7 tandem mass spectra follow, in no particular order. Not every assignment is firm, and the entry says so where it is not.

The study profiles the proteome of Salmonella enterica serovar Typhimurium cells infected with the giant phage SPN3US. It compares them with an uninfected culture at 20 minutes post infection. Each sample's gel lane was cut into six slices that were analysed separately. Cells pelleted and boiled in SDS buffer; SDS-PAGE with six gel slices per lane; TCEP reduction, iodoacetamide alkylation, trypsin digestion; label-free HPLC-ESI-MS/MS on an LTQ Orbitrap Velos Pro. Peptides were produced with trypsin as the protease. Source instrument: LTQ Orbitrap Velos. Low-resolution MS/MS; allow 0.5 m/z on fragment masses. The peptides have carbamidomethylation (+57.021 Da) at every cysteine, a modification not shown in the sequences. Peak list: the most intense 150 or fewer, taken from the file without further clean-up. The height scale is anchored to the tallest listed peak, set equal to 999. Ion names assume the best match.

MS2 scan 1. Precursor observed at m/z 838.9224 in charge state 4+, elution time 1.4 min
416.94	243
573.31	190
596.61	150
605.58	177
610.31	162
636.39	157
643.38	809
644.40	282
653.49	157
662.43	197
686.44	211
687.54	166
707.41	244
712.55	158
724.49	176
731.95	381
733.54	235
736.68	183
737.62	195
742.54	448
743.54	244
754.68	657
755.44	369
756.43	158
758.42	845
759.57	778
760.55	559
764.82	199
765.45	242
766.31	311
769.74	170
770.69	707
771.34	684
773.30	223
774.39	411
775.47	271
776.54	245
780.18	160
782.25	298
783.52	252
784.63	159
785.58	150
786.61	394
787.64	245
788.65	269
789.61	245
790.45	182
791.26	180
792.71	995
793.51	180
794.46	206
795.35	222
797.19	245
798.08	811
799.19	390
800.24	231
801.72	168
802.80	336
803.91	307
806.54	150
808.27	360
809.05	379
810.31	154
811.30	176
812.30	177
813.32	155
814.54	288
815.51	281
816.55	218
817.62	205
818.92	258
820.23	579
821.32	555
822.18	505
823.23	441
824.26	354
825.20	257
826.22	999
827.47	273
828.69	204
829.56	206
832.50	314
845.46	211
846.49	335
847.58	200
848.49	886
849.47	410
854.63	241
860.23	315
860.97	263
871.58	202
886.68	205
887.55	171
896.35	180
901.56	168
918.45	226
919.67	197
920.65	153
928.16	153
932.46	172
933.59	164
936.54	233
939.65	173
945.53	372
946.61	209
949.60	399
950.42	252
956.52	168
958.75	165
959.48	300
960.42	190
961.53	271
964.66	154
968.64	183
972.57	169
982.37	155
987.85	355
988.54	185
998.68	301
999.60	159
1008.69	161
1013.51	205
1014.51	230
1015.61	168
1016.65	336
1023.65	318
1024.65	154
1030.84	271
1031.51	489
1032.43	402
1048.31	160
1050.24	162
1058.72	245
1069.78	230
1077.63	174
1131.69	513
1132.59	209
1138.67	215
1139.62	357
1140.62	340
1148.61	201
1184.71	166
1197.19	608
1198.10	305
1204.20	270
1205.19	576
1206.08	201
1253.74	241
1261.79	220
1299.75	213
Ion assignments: no ion series assigned
ID: no reliable match

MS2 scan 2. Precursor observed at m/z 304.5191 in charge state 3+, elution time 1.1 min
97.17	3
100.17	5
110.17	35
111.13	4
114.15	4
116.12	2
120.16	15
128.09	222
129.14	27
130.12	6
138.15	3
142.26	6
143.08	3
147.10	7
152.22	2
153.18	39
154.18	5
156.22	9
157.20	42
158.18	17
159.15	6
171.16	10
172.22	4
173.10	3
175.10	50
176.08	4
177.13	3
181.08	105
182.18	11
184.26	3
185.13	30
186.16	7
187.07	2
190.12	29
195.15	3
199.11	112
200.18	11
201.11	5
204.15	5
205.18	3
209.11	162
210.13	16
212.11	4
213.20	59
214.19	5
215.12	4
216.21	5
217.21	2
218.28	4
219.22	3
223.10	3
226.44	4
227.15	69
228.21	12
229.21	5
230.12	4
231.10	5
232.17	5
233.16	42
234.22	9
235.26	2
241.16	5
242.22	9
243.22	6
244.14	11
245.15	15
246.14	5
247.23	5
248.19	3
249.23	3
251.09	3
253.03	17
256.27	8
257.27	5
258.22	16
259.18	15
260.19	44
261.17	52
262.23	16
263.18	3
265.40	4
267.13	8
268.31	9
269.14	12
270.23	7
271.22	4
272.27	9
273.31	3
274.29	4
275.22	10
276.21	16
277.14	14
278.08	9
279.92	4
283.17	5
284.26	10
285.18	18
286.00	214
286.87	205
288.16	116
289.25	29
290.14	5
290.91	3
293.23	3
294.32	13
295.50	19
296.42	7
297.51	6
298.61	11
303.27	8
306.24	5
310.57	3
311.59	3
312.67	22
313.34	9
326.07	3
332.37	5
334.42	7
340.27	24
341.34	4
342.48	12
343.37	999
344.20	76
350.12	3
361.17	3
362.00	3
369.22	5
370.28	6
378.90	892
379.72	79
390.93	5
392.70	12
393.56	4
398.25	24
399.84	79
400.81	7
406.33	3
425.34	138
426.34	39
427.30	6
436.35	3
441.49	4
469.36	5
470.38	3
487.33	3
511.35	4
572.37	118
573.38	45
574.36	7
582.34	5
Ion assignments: no ion series assigned
ID: unknown

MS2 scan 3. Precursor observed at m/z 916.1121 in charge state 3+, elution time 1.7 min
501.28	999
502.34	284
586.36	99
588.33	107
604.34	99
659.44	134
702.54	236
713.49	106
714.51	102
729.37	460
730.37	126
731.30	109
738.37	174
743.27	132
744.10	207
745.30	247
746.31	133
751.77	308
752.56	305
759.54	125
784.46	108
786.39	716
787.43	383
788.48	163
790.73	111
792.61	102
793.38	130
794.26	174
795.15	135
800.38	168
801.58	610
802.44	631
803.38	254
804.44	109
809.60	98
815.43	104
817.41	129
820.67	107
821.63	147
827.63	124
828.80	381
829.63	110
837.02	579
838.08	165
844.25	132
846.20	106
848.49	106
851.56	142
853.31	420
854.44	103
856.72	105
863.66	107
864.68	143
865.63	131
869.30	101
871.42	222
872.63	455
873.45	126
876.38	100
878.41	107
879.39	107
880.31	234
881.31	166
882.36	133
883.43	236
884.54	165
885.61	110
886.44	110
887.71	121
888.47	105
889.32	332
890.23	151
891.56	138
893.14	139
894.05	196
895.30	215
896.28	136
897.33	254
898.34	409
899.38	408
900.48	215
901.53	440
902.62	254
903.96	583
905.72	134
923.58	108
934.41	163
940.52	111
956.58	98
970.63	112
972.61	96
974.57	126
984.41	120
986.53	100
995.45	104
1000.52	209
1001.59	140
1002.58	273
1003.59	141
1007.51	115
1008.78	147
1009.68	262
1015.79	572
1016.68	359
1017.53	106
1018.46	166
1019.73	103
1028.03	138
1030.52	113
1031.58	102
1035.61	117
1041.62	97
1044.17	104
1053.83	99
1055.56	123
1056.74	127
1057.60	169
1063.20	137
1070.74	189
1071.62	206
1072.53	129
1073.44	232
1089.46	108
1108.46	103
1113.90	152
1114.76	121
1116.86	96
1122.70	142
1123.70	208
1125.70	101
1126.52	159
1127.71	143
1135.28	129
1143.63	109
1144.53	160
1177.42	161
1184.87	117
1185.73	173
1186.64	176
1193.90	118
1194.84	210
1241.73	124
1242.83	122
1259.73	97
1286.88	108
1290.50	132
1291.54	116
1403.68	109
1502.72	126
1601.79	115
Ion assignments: no ion series assigned
ID: unassigned

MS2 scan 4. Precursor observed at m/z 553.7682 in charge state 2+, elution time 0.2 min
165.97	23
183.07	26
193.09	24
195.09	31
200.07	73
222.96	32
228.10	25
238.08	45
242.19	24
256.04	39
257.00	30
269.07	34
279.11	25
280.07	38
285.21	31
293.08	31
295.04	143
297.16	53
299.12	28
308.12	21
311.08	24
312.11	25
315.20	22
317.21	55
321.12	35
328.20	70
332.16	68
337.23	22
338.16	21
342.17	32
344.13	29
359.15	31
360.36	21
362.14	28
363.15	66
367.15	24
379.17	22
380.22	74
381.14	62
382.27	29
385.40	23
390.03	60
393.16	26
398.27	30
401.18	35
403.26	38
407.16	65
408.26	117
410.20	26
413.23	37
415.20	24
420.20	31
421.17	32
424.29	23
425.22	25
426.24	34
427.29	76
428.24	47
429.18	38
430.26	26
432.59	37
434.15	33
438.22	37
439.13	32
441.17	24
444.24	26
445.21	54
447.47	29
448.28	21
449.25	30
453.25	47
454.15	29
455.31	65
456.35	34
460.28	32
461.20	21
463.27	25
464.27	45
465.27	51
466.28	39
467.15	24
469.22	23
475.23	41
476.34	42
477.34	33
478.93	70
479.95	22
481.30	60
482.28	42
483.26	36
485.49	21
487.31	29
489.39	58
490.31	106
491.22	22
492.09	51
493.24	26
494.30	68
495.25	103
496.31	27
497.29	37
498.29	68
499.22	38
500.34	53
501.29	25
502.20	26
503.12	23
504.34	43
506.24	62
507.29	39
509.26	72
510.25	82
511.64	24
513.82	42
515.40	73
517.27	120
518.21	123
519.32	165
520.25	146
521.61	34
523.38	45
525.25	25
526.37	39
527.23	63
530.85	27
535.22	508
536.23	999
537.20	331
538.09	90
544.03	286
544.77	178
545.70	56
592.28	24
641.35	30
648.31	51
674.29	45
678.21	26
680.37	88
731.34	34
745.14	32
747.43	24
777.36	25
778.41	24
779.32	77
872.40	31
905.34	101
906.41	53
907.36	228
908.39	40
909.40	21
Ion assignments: no ion series assigned
ID: no reliable match

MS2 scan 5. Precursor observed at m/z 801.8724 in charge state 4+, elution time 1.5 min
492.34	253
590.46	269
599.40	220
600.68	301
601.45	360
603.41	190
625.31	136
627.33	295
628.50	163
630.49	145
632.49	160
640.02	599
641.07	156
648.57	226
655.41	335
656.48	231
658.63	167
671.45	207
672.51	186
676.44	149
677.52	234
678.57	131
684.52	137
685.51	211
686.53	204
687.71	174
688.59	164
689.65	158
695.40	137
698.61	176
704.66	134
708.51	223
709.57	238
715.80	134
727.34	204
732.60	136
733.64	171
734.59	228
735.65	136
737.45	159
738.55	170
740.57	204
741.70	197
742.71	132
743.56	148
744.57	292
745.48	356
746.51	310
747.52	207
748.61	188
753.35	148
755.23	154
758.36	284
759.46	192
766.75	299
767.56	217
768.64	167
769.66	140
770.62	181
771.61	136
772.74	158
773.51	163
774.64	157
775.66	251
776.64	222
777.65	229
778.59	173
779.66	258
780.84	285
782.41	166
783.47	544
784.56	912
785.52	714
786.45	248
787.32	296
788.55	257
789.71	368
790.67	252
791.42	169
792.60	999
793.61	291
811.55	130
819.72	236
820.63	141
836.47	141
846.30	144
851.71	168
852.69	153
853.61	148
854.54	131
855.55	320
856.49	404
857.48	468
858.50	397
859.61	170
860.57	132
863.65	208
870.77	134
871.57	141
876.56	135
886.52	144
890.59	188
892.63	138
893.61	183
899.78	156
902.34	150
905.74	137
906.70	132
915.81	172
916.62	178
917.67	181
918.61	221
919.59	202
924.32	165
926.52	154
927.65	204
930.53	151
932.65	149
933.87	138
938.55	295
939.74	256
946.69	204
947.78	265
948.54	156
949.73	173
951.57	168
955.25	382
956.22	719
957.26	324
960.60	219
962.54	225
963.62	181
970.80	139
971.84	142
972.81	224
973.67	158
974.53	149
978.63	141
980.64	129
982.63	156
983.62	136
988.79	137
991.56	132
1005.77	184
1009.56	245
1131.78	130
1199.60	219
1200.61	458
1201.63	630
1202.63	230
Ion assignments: no ion series assigned
ID: unknown

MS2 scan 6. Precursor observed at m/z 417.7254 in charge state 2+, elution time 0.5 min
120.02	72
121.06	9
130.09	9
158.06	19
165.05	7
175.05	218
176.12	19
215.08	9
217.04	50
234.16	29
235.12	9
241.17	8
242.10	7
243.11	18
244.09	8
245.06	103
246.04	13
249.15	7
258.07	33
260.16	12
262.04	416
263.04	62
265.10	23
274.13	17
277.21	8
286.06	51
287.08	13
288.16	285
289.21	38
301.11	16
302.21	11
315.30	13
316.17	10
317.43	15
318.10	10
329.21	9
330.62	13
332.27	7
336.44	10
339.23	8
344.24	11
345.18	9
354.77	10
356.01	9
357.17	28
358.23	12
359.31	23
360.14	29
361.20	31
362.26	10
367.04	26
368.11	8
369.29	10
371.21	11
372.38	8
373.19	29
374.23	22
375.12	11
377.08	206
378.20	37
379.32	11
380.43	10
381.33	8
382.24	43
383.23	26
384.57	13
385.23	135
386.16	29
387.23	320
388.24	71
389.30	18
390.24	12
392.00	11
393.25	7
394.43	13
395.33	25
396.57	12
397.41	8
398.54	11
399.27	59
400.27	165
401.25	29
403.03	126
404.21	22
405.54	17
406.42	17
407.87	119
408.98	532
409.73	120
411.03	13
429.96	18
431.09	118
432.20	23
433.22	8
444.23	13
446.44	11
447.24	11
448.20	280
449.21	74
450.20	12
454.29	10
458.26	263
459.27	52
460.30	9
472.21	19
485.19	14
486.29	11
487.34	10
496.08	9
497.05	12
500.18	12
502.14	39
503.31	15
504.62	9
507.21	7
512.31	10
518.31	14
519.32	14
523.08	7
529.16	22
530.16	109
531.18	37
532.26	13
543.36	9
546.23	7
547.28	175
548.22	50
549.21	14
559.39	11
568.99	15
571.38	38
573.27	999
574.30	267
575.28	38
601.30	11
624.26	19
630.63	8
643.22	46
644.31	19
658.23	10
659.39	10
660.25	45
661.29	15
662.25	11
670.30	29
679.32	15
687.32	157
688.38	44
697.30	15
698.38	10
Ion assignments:
mz,ion
175.05,y1 +R
288.16,y2 +I
387.23,y3 +V
458.26,y4 +A
573.27,y5 +D
687.32,y6 +N
262.04,b2 +FN
377.08,b3 +D
448.20,b4 +A
547.28,b5 +V
660.25,b6 +I
670.30,y6-NH3
245.06,b2-NH3
360.14,b3-NH3
431.09,b4-NH3
529.16,b5-H2O
530.16,b5-NH3
643.22,b6-NH3
234.16,a2
408.98,p-H2O 2+
378.20,b3 iso1
388.24,y3 iso1
432.20,b4-NH3 iso1
449.21,b4 iso1
459.27,y4 iso1
531.18,b5-NH3 iso1
548.22,b5 iso1
574.30,y5 iso1
644.31,b6-NH3 iso1
661.29,b6 iso1
688.38,y6 iso1
ID: FNDAVIR
Reliability: 90%
PTMs: none | Chemical formula: C37H59N11O11 | Theoretical neutral mass: 833.4396 Da | Mass error: -4.0 ppm | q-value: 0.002 | Residues whose order the peaks leave open: none

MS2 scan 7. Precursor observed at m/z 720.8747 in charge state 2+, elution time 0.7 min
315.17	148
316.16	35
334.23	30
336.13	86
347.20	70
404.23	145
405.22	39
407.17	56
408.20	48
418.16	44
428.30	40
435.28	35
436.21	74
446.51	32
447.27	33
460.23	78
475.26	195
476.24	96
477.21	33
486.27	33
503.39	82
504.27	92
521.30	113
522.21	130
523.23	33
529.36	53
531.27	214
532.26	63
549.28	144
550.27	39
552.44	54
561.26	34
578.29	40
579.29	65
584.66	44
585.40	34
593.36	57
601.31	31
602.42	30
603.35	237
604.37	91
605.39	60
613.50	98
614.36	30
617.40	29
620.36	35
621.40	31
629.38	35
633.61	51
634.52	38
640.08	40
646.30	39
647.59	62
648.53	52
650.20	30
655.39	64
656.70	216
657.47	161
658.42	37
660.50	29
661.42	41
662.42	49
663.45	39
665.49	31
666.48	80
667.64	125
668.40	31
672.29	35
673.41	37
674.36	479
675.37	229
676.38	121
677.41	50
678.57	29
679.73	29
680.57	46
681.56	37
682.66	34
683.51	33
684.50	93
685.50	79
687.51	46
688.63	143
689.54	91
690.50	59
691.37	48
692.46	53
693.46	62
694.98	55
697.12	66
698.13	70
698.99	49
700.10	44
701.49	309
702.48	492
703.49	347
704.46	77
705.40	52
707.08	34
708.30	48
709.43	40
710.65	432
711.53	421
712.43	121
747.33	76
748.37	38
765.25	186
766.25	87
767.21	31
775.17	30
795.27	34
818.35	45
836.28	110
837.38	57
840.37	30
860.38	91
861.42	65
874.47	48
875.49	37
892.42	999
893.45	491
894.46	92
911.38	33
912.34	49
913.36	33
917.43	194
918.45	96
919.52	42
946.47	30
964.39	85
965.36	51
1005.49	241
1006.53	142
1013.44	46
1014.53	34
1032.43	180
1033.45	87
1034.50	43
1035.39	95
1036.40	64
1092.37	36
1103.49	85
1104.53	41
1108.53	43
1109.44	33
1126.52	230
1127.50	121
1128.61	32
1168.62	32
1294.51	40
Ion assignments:
mz,ion
315.17,y3 +PAK
428.30,y4 +L
529.36,y5 +T
892.42,y8 +PEH
1005.49,y9 +L
503.39,y9 2+
1168.62,y10 +Y
613.50,y11 2+ +G
436.21,b5
549.28,b6 +L
646.30,b7 +P
912.34,b9 +EH
1013.44,b10 +T
1126.52,b11 +L
874.47,y8-H2O
418.16,b5-H2O
531.27,b6-H2O
1108.53,b11-H2O
521.30,a6
532.26,b6-H2O iso1
550.27,b6 iso1
893.45,y8 iso1
913.36,b9 iso1
1006.53,y9 iso1
1014.53,b10 iso1
1109.44,b11-H2O iso1
1127.50,b11 iso1
ID: GASGYLPEHTLPAK
Reliability: 99%
PTMs: none | Chemical formula: C65H101N17O20 | Theoretical neutral mass: 1439.7409 Da | Mass error: -4.2 ppm | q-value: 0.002 | Residues whose order the peaks leave open: G1-S3, E8-H9, P12-K14